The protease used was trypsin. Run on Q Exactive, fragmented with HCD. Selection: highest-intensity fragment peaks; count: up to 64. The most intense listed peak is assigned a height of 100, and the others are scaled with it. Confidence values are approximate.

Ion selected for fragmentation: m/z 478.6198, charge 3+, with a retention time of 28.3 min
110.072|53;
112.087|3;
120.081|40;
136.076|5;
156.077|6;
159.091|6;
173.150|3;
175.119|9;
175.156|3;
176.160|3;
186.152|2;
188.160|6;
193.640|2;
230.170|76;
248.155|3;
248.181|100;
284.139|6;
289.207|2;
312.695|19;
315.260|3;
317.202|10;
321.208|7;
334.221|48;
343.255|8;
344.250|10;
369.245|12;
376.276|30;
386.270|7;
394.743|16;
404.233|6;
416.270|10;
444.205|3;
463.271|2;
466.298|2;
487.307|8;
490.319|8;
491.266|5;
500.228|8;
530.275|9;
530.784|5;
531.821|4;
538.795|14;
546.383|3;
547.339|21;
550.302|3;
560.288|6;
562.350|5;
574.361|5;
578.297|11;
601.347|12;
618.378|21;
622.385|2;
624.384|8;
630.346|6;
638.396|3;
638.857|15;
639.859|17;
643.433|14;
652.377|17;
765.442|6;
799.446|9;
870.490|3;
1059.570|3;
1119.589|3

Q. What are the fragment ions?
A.
- 376.276: y1 +K[+229.1629]
- 490.319: y2 +N
- 547.339: y3 +G
- 618.378: y4 +A
- 765.442: y5 +F
- 386.270: b1 +[+229.1629]-R
- 193.640: b1²⁺
- 601.347: y4-NH3
- 466.298: b2-NH3
- 652.377: b3-NH3
- 799.446: b4-NH3
- 870.490: b5-NH3
- 112.087: imm R-NH3
- 120.081: imm F
- 159.091: imm W
- 230.170: cleaved tag

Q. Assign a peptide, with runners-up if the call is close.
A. [+229.1629]-RPWFAGNK[+229.1629]
Chance of being right: 99%

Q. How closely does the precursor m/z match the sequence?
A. Theoretical m/z 478.6188; mass error +2.1 ppm.

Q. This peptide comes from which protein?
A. Glutathione S-transferase Mu 1 (GSTM1, P09488), residues 145 to 152.

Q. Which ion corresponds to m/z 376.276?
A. The ion observed at m/z 376.276 is y1. It represents the last residue (K), charge 1+.

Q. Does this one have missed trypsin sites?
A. No missed cleavages.